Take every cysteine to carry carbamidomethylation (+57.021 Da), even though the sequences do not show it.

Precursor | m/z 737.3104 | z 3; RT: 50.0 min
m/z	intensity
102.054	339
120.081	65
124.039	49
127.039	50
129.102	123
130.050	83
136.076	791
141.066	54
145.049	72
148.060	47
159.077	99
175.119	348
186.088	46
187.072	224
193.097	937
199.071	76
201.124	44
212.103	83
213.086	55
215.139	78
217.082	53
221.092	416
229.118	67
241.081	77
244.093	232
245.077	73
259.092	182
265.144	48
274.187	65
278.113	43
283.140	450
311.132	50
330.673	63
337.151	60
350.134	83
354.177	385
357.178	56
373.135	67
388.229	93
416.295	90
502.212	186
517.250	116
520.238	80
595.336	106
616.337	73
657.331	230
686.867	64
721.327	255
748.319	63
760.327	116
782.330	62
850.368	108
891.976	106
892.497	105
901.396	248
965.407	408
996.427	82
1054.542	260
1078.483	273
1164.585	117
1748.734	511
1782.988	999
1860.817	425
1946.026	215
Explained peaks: 175.119 (y1 +R); 274.187 (y2 +V); 388.229 (y3 +N); 721.327 (y6 +GM[+15.9949]E); 850.368 (y7 +E); 965.407 (y8 +D); 1078.483 (y9 +L); 212.103 (b2 +[+26.0157]-QG); 283.140 (b3 +A); 354.177 (b4 +A); 760.327 (b7 +YNE); 657.331 (y6-CH4SO); 901.396 (y8-CH4SO); 337.151 (b4-NH3); 373.135 (int. ENE); 102.054 (imm E); 136.076 (imm Y)
Sequence: [+26.0157]-QGAAYNENEELDEGM[+15.9949]ENVR
Reliability: 0.90
Error: -6.1 ppm; Explained intensity: 37%; Bond coverage: 11 of 18; Source protein: Cytosol aminopeptidase (loopin-1, Q7K2S9); Neutral mass: 2208.909 Da; Order not shown by the fragments: Q1-G2, Y5-E7, N8-E10, G14-E16

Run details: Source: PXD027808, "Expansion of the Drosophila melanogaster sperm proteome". Sample source (organism): Drosophila melanogaster. Sample details: strain: w1118; material: sperm from seminal vesicles; time: 7 days old; medium: cornmeal medium. Proteolysis: trypsin. Source instrument: Q Exactive.